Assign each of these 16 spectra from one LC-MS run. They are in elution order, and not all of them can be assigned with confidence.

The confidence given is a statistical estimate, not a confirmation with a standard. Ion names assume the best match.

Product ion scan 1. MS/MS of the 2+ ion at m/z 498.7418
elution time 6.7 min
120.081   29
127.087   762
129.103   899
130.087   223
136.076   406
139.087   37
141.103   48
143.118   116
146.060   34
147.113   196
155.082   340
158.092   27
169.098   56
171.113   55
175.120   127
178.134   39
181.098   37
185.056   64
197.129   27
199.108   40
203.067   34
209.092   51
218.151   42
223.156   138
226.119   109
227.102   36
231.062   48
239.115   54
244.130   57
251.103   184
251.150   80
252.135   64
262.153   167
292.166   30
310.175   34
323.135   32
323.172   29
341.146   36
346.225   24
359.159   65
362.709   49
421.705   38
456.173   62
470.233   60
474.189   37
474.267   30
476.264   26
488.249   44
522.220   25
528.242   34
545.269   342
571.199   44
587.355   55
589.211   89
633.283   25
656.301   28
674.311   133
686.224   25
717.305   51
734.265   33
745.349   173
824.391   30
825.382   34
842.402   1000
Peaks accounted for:
| m/z | ion |
|---|---|
| 842.402 | y8 |
| 127.087 | a2 |
| 545.269 | y5 |
| 155.082 | b2 |
| 745.349 | y7 |
| 262.153 | y2 |
| 674.311 | y6 |
| 175.120 | y1 |
| 252.135 | b3 |
| 470.233 | y9++ |
| 169.098 | int. PA |
| 209.092 | int. PE-H2O |
| 141.103 | int. PA-CO |
| 488.249 | y4 |
| 199.108 | int. PE-CO |
| 421.705 | y8++ |
| 227.102 | int. PE |
| 528.242 | y5-NH3 |
| 825.382 | y8-NH3 |
| 824.391 | y8-H2O |
| 323.172 | b4 |
| 656.301 | y6-H2O |
| 158.092 | y1-NH3 |
Peptide matches:
#1 GPPAEGPESR: 99%

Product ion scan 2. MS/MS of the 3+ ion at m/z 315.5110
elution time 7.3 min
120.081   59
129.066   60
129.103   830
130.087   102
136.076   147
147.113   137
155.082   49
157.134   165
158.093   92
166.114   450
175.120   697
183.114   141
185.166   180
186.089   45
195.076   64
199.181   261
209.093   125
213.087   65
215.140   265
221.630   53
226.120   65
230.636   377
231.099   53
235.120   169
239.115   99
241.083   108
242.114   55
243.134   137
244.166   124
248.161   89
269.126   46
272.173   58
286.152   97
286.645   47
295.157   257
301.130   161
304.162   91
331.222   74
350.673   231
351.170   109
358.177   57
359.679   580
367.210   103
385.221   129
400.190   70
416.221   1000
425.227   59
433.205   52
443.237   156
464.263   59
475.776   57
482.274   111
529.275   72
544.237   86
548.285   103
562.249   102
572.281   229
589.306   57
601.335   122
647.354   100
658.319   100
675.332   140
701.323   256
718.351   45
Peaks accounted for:
| m/z | ion |
|---|---|
| 416.221 | y6++ |
| 175.120 | y1 |
| 359.679 | y5++ |
| 166.114 | y2++ |
| 230.636 | y3++ |
| 215.140 | int. LE-CO |
| 199.181 | a2 |
| 295.157 | y4++ |
| 701.323 | y5-NH3 |
| 350.673 | y5-H2O++ |
| 572.281 | y4-NH3 |
| 443.237 | y3-NH3 |
| 243.134 | int. LE |
| 286.152 | y4-H2O++ |
| 158.093 | y1-NH3 |
| 544.237 | int. EEER |
| 331.222 | y2 |
| 589.306 | y4 |
| 221.630 | y3-H2O++ |
| 286.645 | y4-NH3++ |
| 718.351 | y5 |
Peptide matches:
#1 LLEEERR: 99%

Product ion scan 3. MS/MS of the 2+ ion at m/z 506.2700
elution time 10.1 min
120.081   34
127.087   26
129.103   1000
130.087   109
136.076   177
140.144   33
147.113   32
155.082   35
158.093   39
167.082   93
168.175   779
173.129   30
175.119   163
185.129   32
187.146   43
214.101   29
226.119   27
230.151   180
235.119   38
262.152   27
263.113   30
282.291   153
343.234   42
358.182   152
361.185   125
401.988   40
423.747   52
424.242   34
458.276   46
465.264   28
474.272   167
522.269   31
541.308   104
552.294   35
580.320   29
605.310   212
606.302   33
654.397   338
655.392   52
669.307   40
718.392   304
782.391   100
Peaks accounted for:
| m/z | ion |
|---|---|
| 718.392 | y6-CH4SO |
| 605.310 | y5-CH4SO |
| 230.151 | b2 |
| 474.272 | precursor-CH4SO++ |
| 175.119 | y1 |
| 782.391 | y6 |
| 458.276 | y4-CH4SO |
| 343.234 | b3 |
| 669.307 | y5 |
| 158.093 | y1-NH3 |
| 522.269 | y4 |
| 262.152 | y2 |
Peptide matches:
#1 TKLM[+15.9949]LM[+15.9949]SR: 90%

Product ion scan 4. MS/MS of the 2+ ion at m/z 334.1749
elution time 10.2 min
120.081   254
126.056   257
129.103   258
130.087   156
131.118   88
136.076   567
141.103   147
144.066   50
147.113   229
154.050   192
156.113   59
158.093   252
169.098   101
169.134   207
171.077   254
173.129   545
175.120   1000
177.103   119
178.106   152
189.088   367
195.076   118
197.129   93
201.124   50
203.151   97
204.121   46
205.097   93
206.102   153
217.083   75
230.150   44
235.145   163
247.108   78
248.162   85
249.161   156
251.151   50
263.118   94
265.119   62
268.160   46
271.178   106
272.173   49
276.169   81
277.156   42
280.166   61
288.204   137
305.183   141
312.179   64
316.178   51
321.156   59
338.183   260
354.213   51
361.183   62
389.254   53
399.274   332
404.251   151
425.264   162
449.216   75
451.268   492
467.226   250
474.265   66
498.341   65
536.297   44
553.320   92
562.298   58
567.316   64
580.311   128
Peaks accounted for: no ion series assigned
Peptide matches: none found

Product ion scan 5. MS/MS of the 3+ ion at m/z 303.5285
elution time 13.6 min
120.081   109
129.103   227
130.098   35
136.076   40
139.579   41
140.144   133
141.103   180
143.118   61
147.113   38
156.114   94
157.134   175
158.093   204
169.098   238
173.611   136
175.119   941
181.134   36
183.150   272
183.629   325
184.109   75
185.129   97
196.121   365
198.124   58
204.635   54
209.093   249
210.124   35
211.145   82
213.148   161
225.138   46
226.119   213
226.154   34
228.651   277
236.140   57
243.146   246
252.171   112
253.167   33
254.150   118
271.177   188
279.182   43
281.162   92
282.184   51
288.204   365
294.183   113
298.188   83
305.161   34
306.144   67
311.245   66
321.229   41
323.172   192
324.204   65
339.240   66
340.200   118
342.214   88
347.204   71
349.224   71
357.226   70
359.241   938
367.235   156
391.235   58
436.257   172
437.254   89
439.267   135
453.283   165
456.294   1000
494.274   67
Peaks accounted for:
| m/z | ion |
|---|---|
| 456.294 | y4 |
| 175.119 | y1 |
| 359.241 | y3 |
| 288.204 | y2 |
| 228.651 | y4++ |
| 183.150 | int. PI-CO |
| 243.146 | b2 |
| 169.098 | int. PA |
| 226.119 | b2-NH3 |
| 158.093 | y1-NH3 |
| 323.172 | b3-NH3 |
| 271.177 | y2-NH3 |
| 141.103 | int. PA-CO |
| 157.134 | int. AL-CO |
| 436.257 | b4-NH3 |
| 453.283 | b4 |
| 439.267 | y4-NH3 |
| 340.200 | b3 |
| 185.129 | int. AL |
| 342.214 | y3-NH3 |
| 211.145 | int. PI |
| 339.240 | int. KPI |
| 282.184 | int. IPA |
| 225.138 | b2-H2O |
| 226.154 | int. KP |
Peptide matches:
#1 NKPIPALR: 99%

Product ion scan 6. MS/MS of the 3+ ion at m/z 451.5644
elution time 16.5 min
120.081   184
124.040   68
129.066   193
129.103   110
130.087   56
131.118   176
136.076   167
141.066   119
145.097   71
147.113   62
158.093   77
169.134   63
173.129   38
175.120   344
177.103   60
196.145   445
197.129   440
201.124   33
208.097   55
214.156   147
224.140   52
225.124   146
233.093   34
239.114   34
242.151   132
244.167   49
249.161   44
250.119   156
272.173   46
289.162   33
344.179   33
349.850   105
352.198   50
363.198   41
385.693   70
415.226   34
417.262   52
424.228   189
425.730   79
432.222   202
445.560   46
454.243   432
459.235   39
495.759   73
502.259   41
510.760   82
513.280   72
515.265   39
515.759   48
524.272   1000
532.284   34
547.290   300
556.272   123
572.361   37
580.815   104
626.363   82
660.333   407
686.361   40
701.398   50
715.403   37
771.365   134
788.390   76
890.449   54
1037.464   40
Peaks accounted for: no ion series assigned
Peptide matches: unidentified

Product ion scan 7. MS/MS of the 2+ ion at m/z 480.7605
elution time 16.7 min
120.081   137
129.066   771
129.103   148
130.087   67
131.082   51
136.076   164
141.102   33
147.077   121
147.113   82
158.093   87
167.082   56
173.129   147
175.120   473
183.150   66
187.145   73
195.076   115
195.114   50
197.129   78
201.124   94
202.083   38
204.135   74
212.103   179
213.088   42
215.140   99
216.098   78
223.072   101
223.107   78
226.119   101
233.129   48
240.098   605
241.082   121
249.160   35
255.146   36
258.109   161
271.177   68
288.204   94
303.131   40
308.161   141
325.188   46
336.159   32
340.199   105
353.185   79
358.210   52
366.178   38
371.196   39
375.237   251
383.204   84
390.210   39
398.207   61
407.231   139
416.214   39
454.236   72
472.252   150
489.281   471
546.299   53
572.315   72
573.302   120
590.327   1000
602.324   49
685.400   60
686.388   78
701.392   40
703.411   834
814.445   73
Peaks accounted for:
| m/z | ion |
|---|---|
| 590.327 | y5 |
| 703.411 | y6 |
| 240.098 | b2-H2O |
| 175.120 | y1 |
| 489.281 | y4 |
| 375.237 | y3 |
| 258.109 | b2 |
| 472.252 | precursor-NH3++ |
| 173.129 | int. SI-CO |
| 407.231 | y7-H2O++ |
| 241.082 | b2-NH3 |
| 573.302 | y5-NH3 |
| 215.140 | int. LT |
| 288.204 | y2 |
| 201.124 | int. SI |
| 158.093 | y1-NH3 |
| 353.185 | b3-H2O |
| 197.129 | int. LT-H2O |
| 686.388 | y6-NH3 |
| 216.098 | int. TN |
| 187.145 | int. LT-CO |
| 814.445 | y7-NH3 |
| 572.315 | y5-H2O |
| 454.236 | b4-H2O |
| 271.177 | y2-NH3 |
| 685.400 | y6-H2O |
| 358.210 | y3-NH3 |
| 303.131 | int. TNS |
| 416.214 | int. LTNS |
| 371.196 | b3 |
| 202.083 | int. NS |
Peptide matches:
#1 EQLTNSIR: 99%

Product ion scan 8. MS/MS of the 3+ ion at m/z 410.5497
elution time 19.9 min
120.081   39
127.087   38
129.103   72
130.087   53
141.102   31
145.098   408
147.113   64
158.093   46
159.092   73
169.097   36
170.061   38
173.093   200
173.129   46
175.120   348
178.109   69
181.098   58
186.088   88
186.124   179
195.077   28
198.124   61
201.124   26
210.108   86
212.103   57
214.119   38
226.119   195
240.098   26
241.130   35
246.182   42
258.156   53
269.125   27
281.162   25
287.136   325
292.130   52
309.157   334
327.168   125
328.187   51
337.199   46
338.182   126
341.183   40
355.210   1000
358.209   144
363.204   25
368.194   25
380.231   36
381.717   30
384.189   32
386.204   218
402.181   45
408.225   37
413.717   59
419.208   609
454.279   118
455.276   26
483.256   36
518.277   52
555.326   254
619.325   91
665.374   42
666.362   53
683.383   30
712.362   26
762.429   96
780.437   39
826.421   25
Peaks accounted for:
| m/z | ion |
|---|---|
| 355.210 | y3-CH4SO |
| 419.208 | y3 |
| 145.098 | a2 |
| 175.120 | y1 |
| 309.157 | int. PQT-H2O |
| 287.136 | b3 |
| 555.326 | y5-CH4SO |
| 386.204 | b4 |
| 173.093 | b2 |
| 358.209 | a4 |
| 327.168 | int. PQT |
| 454.279 | y4-CH4SO |
| 619.325 | y5 |
| 210.108 | y3++ |
| 178.109 | y3-CH4SO++ |
| 413.717 | y7-H2O++ |
| 258.156 | y2-CH4SO |
| 518.277 | y4 |
| 158.093 | y1-NH3 |
| 402.181 | y3-NH3 |
| 780.437 | y7-CH4SO |
| 483.256 | b5 |
| 683.383 | y6-CH4SO |
| 269.125 | b3-H2O |
| 712.362 | b7 |
| 368.194 | b4-H2O |
| 826.421 | y7-H2O |
Peptide matches:
#1 TANVPQTVPM[+15.9949]R: 99%

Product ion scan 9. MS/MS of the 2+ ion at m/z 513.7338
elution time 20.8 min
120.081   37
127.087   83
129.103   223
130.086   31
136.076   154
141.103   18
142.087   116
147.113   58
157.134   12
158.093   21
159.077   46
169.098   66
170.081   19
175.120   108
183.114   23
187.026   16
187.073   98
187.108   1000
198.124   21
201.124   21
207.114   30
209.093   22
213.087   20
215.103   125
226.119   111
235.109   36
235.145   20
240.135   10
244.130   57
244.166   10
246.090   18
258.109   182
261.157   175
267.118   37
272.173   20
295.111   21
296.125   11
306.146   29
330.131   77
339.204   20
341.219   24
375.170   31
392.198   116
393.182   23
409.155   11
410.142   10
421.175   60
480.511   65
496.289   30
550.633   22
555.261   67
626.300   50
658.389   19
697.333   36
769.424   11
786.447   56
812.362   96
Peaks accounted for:
| m/z | ion |
|---|---|
| 187.108 | a2 |
| 129.103 | y1-H2O |
| 258.109 | int. DAA |
| 261.157 | y2 |
| 136.076 | imm(Y) |
| 215.103 | b2 |
| 392.198 | y3 |
| 187.073 | int. DA |
| 812.362 | y7 |
| 330.131 | b3 |
| 555.261 | y4 |
| 421.175 | int. DAAY |
| 147.113 | y1 |
| 244.130 | y2-NH3 |
| 626.300 | y5 |
| 159.077 | int. DA-CO |
| 267.118 | int. YM-CO |
| 697.333 | y6 |
| 235.109 | int. AY |
| 375.170 | y3-NH3 |
| 130.086 | y1-NH3 |
| 207.114 | int. AY-CO |
| 306.146 | int. AAY |
| 295.111 | int. YM |
| 246.090 | int. MN |
| 409.155 | int. YMN |
Peptide matches:
#1 DVDAAYMNK: 98%

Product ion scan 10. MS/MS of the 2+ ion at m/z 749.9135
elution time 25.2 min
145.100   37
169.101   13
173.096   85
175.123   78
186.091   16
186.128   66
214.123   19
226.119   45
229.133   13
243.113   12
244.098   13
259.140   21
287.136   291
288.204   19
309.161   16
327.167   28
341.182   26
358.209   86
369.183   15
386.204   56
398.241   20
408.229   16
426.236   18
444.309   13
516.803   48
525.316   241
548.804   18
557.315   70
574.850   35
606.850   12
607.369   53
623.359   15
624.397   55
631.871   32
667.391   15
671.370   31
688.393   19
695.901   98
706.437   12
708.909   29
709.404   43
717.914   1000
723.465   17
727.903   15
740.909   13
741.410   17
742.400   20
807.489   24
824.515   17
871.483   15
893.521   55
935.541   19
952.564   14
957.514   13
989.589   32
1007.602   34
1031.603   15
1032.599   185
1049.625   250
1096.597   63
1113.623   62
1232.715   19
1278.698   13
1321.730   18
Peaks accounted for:
| m/z | ion |
|---|---|
| 717.914 | precursor-CH4SO++ |
| 287.136 | b3 |
| 1049.625 | y9-CH4SO |
| 525.316 | y9-CH4SO++ |
| 358.209 | a4 |
| 557.315 | y9++ |
| 1096.597 | y9-NH3 |
| 1113.623 | y9 |
| 386.204 | b4 |
| 624.397 | y5-CH4SO |
| 574.850 | y10-CH4SO++ |
| 671.370 | y5-NH3 |
| 259.140 | a3 |
| 688.393 | y5 |
| 288.204 | y2 |
| 548.804 | y9-NH3++ |
| 723.465 | y6-CH4SO |
| 741.410 | precursor-H2O++ isotope |
| 824.515 | y7-CH4SO |
| 871.483 | y7-NH3 |
| 740.909 | precursor-H2O++ |
| 444.309 | y3 |
| 606.850 | y10++ |
Peptide matches:
#1 TANVPQTVPM[+15.9949]RLR: 90%

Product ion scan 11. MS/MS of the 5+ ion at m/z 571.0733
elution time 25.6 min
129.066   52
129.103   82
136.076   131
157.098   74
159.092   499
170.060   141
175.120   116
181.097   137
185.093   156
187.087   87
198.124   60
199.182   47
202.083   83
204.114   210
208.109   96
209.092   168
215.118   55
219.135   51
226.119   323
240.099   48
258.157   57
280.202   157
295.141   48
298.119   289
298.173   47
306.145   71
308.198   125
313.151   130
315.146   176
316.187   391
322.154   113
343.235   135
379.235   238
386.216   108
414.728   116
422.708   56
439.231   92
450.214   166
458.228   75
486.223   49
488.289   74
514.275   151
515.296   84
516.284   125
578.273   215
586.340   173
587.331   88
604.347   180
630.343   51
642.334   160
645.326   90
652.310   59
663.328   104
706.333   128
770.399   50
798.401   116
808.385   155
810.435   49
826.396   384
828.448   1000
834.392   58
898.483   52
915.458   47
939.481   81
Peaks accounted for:
| m/z | ion |
|---|---|
| 226.119 | b2 |
| 379.235 | int. PPLA |
| 578.273 | y4 |
| 604.347 | b6 |
| 586.340 | b6-H2O |
| 209.092 | b2-NH3 |
| 450.214 | y3 |
| 642.334 | y5-CH4SO |
| 514.275 | y4-CH4SO |
| 313.151 | int. PQS |
| 706.333 | y5 |
| 516.284 | b5-NH3 |
| 308.198 | int. PPL |
| 175.120 | y1 |
| 322.154 | y2 |
| 386.216 | y3-CH4SO |
| 208.109 | b2-H2O |
| 439.231 | int. PQGGV |
| 515.296 | b5-H2O |
| 202.083 | int. GGS |
| 306.145 | b3-NH3 |
| 198.124 | a2 |
| 834.392 | y6 |
| 258.157 | y2-CH4SO |
| 898.483 | b9-H2O |
| 295.141 | int. PQS-H2O |
Peptide matches:
#1 QPPPLAPQSPQGGVM[+15.9949]GGSNSNQQQQM[+15.9949]R: 90%

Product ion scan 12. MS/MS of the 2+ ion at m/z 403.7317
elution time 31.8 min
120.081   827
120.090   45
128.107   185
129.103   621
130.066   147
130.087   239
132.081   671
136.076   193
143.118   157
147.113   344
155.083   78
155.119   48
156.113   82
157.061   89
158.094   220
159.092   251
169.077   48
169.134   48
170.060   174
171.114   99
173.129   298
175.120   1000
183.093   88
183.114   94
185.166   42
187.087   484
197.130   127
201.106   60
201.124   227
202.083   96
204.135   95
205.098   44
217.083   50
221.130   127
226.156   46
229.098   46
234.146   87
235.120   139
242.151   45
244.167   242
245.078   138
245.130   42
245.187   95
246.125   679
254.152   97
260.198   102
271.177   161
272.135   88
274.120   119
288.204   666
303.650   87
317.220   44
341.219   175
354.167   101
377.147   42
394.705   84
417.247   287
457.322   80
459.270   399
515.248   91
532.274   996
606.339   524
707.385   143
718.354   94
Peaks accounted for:
| m/z | ion |
|---|---|
| 175.120 | y1 |
| 120.081 | imm(F) |
| 606.339 | y5 |
| 459.270 | y4 |
| 173.129 | a2 |
| 201.124 | b2 |
| 158.094 | y1-NH3 |
| 707.385 | y6 |
| 183.114 | b2-H2O |
| 272.135 | y2-NH3 |
Peptide matches:
#1 VTFGLNR: 75%

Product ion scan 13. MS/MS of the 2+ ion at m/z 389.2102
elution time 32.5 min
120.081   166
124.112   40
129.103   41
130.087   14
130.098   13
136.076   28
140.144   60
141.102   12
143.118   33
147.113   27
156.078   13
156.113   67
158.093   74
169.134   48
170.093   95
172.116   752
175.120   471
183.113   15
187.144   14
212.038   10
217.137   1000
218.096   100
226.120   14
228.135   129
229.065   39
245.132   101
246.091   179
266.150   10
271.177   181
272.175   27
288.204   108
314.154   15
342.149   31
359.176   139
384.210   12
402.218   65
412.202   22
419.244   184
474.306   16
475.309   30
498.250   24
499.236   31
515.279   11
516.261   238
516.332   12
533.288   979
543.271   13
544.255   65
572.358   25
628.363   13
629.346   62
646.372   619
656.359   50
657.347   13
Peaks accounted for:
| m/z | ion |
|---|---|
| 646.372 | y6 |
| 175.120 | y1 |
| 419.244 | y3 |
| 120.081 | imm(F) |
| 359.176 | b4 |
| 228.135 | int. GAV |
| 158.093 | y1-NH3 |
| 402.218 | y3-NH3 |
| 629.346 | y6-NH3 |
| 272.175 | y2 |
Peptide matches:
#1 MGAVFPR: 55%

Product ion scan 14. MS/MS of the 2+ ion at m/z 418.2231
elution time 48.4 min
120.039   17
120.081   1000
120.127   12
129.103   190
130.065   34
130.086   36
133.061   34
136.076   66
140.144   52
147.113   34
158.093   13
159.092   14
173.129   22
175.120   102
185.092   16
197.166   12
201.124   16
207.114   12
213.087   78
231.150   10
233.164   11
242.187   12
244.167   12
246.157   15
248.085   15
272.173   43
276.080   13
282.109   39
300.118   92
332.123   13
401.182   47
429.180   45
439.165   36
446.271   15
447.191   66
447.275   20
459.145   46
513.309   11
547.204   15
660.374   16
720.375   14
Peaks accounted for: no ion series assigned
Peptide matches: unknown

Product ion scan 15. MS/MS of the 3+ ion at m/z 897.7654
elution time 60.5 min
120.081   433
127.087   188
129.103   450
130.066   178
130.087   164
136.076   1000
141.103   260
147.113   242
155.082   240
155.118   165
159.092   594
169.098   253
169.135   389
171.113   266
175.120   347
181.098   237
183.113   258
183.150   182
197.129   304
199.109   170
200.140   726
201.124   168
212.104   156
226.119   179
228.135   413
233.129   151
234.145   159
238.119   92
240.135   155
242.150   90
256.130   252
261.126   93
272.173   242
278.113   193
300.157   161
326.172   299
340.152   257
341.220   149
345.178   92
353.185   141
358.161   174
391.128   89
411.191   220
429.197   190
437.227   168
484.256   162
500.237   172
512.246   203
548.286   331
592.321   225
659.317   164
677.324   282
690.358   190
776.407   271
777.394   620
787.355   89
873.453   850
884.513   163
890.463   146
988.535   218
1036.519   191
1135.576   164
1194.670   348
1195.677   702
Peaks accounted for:
| m/z | ion |
|---|---|
| 136.076 | imm(Y) |
| 873.453 | y7 |
| 200.140 | a2 |
| 159.092 | imm(W) |
| 129.103 | y1-H2O |
| 228.135 | b2 |
| 548.286 | y4 |
| 326.172 | int. PVE |
| 677.324 | y5 |
| 147.113 | y1 |
| 592.321 | b5 |
| 988.535 | b8 |
| 1036.519 | y8 |
| 437.227 | y7++ |
| 659.317 | y5-H2O |
| 130.087 | y1-NH3 |
| 1135.576 | b9 |
| 234.145 | y2 |
| 341.220 | b3 |
| 345.178 | y3-NH3 |
| 391.128 | int. M[+15.9949]QD |
Peptide matches:
#1 NLLNHPWIM[+15.9949]QDYNYPVEWQSK: 99%

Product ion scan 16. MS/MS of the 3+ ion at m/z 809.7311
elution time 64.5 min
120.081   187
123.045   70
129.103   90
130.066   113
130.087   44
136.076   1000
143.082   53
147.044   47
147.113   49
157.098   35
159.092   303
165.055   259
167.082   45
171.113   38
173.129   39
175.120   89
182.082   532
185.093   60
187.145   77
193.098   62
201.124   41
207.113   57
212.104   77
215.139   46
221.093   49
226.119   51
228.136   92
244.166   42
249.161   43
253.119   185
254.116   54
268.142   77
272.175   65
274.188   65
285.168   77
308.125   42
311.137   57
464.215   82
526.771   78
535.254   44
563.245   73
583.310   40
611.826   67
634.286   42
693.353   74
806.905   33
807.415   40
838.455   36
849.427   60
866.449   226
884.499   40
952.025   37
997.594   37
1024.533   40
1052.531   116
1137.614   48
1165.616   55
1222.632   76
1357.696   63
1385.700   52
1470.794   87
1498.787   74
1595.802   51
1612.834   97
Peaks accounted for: no ion series assigned
Peptide matches: no confident match

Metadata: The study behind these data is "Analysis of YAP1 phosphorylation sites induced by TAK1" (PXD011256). The analysed material came from Homo sapiens. Conditions of this sample: strain: HEK293T; material: cells; genotype: Flag-YAP with HA-TAK1 overexpression; extract: anti-Flag immunoprecipitate (YAP). Cleaved with trypsin. Mass spectrometer LTQ Orbitrap Elite, fragmentation HCD.